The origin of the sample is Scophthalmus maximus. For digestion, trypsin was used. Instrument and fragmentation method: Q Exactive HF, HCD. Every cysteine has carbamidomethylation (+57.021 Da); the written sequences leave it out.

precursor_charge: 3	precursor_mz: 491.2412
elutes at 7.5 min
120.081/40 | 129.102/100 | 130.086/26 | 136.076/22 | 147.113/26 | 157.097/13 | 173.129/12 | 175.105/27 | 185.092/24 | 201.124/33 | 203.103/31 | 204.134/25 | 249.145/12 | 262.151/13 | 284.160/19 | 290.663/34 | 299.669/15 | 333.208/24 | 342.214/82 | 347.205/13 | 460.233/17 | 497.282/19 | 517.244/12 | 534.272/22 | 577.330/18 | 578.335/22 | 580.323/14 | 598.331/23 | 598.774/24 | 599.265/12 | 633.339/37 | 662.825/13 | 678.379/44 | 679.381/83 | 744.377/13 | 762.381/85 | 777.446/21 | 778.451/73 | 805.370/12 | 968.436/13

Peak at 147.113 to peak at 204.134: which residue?
Measured gap 57.021 versus residue mass 57.021: a match to glycine (G).

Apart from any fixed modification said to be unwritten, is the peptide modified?
Negative.

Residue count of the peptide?
12 residues.

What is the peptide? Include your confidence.
FKDLYDQDKDGK, probability 0.99

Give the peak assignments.
147.11 y1; 204.13 y2; 805.37 y7; 968.44 y8; 598.77 y10++; 662.83 y11++; 129.10 y1-H2O; 130.09 y1-NH3; 120.08 immonium F; 136.08 immonium Y
Probably mixed in: RKPDTIEVQQMK [z=3] - 497.28 b4; 534.27 y4; 598.33 b5; 633.34 y5; 762.38 y6